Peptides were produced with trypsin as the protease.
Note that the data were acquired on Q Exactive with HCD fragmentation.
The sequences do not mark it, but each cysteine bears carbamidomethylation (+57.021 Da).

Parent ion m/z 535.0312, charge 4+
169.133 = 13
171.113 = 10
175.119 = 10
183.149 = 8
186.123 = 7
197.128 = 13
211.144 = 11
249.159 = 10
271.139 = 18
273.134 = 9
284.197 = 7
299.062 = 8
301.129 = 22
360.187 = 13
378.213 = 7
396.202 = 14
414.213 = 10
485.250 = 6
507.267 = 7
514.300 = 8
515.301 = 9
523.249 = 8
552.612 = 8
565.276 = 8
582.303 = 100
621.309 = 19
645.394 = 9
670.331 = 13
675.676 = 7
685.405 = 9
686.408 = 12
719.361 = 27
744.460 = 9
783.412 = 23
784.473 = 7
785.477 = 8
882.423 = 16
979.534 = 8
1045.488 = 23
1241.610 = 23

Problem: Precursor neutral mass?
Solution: 2136.096 Da; that is (m/z − 1.00728) times 4.

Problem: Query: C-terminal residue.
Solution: R, arginine.

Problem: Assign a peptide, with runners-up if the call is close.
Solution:
1. IGVNVHYIPVYYHPFYR (prob. 99%)

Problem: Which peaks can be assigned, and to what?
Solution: int(PV-CO) = 169.133, b2 = 171.113, y1 = 175.119, int(IP-CO) = 183.149, int(PV) = 197.128, int(IP) = 211.144, int(GVN) = 271.139, int(HY-CO) = 273.134, int(HY) = 301.129, y5(2+) = 360.187, int(HYI) = 414.213, y3 = 485.250, y7(2+) = 523.249, y4-NH3 = 565.276, y4 = 582.303, y9(2+) = 621.309, y5 = 719.361, b7 = 783.412, y6 = 882.423, y7 = 1045.488, y9 = 1241.610

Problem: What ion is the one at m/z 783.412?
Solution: The ion observed at m/z 783.412 is b7. It represents the first 7 residues (IGVNVHY), charge 1+.

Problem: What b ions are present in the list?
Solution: b2 and b7.

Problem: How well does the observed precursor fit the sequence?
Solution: The theoretical m/z is 535.0309, which gives an error of +0.6 ppm.